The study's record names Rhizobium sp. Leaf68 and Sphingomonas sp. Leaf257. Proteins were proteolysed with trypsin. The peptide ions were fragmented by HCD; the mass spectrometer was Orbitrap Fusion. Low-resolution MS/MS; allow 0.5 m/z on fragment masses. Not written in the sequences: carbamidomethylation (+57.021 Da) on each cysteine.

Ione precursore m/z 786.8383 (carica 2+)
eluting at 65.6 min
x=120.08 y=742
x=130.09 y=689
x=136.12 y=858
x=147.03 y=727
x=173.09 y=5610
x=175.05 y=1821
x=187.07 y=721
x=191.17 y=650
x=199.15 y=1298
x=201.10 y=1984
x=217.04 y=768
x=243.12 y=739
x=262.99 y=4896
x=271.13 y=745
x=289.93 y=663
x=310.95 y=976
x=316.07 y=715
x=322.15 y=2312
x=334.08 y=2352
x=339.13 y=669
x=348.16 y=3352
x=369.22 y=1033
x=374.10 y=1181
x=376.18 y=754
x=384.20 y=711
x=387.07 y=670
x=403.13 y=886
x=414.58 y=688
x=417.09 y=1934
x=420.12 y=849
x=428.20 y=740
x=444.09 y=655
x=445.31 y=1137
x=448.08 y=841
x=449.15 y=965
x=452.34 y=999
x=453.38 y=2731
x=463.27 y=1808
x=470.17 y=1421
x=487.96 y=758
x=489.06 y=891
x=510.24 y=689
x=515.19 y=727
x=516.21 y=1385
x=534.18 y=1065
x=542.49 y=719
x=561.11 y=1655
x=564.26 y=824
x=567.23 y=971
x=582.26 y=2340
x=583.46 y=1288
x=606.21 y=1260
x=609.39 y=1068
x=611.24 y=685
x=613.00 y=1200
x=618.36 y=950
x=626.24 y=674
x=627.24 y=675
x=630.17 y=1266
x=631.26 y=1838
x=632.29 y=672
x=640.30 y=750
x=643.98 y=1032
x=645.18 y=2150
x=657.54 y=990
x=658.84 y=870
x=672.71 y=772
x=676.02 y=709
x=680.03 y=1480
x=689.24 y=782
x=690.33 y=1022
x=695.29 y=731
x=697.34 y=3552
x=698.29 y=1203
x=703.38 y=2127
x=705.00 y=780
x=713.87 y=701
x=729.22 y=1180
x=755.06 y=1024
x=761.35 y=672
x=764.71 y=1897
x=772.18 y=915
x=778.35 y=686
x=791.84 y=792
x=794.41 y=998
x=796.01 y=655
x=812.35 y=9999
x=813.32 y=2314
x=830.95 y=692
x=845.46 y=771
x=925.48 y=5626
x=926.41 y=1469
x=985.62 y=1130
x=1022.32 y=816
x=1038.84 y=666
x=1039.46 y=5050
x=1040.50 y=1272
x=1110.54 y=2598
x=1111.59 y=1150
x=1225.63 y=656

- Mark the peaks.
  175.05 y1 +R, 322.15 y2 +F, 453.38 y3 +M, 582.26 y4 +E, 697.34 y5 +D, 812.35 y6 +D, 925.48 y7 +I, 1039.46 y8 +N, 1110.54 y9 +A, 1225.63 y10 +D, 201.10 b2 +SL, 348.16 b3 +M(ox), 534.18 b5 +DA, 761.35 b7 +NI, 564.26 y4-H2O, 516.21 b5-H2O, 631.26 b6-NH3, 173.09 a2, 463.27 b4 or y7++, 120.08 F immonium, 632.29 b6-NH3 isotope, 698.29 y5 isotope, 813.32 y6 isotope, 926.41 y7 isotope, 1040.50 y8 isotope, 1111.59 y9 isotope

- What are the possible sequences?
  SLM(ox)DANIDDEMFR
Match probability: 99%